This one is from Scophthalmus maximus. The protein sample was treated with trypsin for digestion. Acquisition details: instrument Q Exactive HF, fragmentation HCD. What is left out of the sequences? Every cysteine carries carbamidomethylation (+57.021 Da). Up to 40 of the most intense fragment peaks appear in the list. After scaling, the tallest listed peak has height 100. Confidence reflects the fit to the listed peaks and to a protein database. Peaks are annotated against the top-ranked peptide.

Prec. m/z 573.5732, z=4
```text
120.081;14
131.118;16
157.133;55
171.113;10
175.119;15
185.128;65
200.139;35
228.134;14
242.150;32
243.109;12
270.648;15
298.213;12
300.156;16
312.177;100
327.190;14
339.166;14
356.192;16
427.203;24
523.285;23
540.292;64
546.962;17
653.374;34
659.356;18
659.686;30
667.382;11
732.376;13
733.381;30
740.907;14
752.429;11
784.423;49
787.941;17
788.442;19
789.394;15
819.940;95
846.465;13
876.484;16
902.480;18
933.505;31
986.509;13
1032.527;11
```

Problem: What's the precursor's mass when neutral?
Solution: The calculation (m/z − 1.00728) × 4 returns 2290.264 Da.

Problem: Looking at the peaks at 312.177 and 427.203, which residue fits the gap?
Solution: For a gap of 115.026, the match is aspartate (D), with residue mass 115.027.

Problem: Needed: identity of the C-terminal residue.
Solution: R = arginine.

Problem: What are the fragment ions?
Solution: 175.12 = y1 +R; 312.18 = y2 +H; 427.20 = y3 +D; 540.29 = y4 +I; 270.65 = y4++; 653.37 = y5 +I; 327.19 = y5++; 667.38 = y12++; 740.91 = y13++ +M[Oxidation]; 784.42 = y14++ +S; 523.29 = y14+++; 546.96 = y15+++ +A; 933.51 = y17++ +NI; 185.13 = b2 +LA; 298.21 = b3 +L; 157.13 = a2; 200.14 = NI-CO internal; 228.13 = NI internal; 242.15 = LQ internal; 243.11 = QN internal; 356.19 = LQN internal

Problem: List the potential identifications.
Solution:
* LALQNIASM[Oxidation]VRPGGTLIIDHR 0.99